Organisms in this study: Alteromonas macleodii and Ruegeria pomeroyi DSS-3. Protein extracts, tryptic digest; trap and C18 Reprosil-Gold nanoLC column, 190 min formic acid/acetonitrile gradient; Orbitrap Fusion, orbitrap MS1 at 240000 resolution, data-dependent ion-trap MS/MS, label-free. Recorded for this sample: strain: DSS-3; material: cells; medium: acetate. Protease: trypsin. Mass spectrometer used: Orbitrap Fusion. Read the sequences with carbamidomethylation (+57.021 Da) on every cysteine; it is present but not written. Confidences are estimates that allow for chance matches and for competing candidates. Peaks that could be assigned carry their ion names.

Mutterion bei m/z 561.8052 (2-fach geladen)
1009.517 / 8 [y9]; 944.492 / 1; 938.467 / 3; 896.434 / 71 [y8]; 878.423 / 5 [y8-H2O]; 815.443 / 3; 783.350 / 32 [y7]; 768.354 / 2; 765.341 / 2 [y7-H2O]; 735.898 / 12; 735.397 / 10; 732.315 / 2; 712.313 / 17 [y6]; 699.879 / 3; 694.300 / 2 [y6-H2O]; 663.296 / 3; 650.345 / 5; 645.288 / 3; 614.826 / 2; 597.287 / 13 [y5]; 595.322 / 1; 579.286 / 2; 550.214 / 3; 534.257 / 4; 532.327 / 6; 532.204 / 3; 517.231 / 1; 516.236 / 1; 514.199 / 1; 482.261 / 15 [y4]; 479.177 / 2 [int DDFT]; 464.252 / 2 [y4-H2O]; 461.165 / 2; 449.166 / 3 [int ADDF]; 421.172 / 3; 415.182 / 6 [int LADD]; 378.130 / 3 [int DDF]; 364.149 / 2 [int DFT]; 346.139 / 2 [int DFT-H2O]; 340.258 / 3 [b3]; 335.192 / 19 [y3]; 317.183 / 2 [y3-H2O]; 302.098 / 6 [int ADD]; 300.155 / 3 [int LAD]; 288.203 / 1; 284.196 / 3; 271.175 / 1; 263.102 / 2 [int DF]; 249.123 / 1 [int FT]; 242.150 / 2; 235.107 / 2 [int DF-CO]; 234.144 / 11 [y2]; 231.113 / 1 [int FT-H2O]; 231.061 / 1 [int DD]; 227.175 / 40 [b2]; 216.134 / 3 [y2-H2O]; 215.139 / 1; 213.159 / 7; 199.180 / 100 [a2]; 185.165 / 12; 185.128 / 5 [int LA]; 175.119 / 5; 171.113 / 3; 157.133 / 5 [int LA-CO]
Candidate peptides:
1. IILADDFTSK (99%)
Mods: none
Molecular formula: C51H83N11O17
Monoisotopic mass: 1121.5968 Da
Precursor error: -0.9 ppm
Intensity explained: 78%
Looks chimeric with: LVAVAAGREPADMIIR/3 at m/z 561.32, with 175.12 [y1], 213.16 [b2], 284.20 [b3], 288.20 [y2], 532.33 [y4], 815.44 [y7], 944.49 [y8]